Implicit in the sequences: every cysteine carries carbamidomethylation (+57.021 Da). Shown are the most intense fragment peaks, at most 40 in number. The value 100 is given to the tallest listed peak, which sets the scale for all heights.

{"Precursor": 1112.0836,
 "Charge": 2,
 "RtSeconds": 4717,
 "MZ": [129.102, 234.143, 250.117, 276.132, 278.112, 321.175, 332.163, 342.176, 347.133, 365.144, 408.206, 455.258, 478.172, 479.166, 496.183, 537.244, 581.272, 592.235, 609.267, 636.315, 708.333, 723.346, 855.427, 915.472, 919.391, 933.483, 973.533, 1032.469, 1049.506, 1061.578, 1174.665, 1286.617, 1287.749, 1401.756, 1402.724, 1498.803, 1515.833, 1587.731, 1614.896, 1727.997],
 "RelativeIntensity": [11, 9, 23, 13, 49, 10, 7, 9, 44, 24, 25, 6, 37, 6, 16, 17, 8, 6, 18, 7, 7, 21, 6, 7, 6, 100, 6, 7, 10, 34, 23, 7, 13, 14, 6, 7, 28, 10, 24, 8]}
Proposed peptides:
1. NYSMIVNNLLKPISVESSSK (confidence 0.99)
Modifications: none; Elemental formula: C97H163N25O32S; Precursor error: -4.1 ppm; Intensity explained: 91%; Cleavages seen: 15 of 19; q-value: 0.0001; Protein: Calcyclin-binding protein (Cacybp, Q9CXW3); Taxon: Mus musculus; Measured neutral mass: 2222.153 Da; Order taken from the database: N1-Y2, P12-I13, S19-K20
Peak labels:
ion	m/z
y2	234.143
y3	321.175
y4	408.206
y5	537.244
y6	636.315
y7	723.346
y9	933.483
y10	1061.578
y11	1174.665
y12	1287.749
y14	1515.833
y15	1614.896
y16	1727.997
y18++	973.533
b2	278.112
b3	365.144
b4	496.183
b5	609.267
b6	708.333
b9	1049.506
y1-H2O	129.102
y9-H2O	915.472
y14-NH3	1498.803
b3-H2O	347.133
b4-H2O	478.172
b5-NH3	592.235
b8-NH3	919.391
b9-NH3	1032.469
a2	250.117
a5	581.272
internal SMI	332.163
internal NNL	342.176
internal NNLL	455.258

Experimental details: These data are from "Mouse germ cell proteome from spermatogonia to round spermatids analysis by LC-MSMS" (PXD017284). The sample was obtained from Mus musculus. Recorded for this sample: material: male germ cells; fraction: fraction 5. Proteolysis: trypsin. Run on Q Exactive HF, fragmented with HCD.